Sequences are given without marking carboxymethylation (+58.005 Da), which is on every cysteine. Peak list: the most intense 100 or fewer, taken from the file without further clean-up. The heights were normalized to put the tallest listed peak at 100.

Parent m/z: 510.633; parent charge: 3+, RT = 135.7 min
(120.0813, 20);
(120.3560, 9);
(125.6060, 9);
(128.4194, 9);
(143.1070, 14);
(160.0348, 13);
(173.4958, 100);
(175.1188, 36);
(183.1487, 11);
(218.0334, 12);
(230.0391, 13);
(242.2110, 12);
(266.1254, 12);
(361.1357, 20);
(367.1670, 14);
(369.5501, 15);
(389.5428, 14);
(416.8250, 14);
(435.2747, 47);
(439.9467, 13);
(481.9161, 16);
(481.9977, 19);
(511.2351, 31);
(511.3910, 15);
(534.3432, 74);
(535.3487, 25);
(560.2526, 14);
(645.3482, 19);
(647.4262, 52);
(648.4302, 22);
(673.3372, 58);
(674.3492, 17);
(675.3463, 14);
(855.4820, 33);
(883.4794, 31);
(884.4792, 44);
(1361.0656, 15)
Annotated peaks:
m/z 175.12: y1
m/z 435.27: y3
m/z 534.34: y4
m/z 647.43: y5
m/z 560.25: b4
m/z 673.34: b5
m/z 883.48: b7
m/z 855.48: a7
m/z 120.08: F immonium
m/z 535.35: y4 iso1
m/z 648.43: y5 iso1
Best hit: LRECLPLIVFLR
Confidence: very strong
Formula: C71H120N18O17S
Theoretical neutral mass: 1528.8800 Da
Share of listed intensity explained: 46%
Bond coverage: 6 of 11
Residues whose order the peaks leave open: L1-C4, P6-L7, F10-L11

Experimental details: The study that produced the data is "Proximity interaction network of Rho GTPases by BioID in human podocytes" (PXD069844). Source organism: Homo sapiens. The sample: material: immortalized podocytes, streptavidin pulldown. Enzymatic digestion was performed using trypsin. Measurements were performed with Orbitrap Fusion as the instrument.